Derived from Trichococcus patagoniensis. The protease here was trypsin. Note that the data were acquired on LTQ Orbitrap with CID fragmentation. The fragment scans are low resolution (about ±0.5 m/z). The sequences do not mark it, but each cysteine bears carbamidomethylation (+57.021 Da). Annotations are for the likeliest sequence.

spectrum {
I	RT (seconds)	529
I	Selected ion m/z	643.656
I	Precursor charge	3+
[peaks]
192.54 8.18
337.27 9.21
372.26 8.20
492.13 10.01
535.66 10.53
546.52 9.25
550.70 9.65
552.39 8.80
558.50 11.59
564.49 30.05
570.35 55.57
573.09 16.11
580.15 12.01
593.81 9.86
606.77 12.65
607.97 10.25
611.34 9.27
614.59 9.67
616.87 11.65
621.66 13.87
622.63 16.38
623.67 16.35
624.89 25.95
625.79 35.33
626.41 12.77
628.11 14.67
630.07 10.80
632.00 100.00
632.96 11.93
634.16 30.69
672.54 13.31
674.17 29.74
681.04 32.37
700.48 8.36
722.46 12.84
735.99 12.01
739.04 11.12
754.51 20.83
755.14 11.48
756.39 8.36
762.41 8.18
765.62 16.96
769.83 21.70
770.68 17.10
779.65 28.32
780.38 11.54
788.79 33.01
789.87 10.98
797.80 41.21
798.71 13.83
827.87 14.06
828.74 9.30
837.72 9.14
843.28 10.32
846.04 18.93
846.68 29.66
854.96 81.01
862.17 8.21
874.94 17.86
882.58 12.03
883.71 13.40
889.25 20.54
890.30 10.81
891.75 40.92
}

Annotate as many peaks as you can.
854.96 -> y15++, 570.35 -> y15+++, 797.80 -> y14++, 891.75 -> b16++, 681.04 -> y12++, 674.17 -> y6+, 754.51 -> y13++, 889.25 -> y8+, 573.09 -> y5+, 628.11 -> b11++, 827.87 -> b15++, 735.99 -> b13++, 616.87 -> y11++, 890.30 -> y8+ iso1, 372.26 -> y3+

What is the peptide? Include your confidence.
GYNSFKKSQTNTNSPQK
Confidence: 99%
Competing matches: none in contention

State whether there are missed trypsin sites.
Missed cleavages: 2; C-terminal to K6 and K7.

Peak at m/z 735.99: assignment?
m/z 735.99 is assigned as b13++, that is, the first 13 residues (GYNSFKKSQTNTN), charge 2+.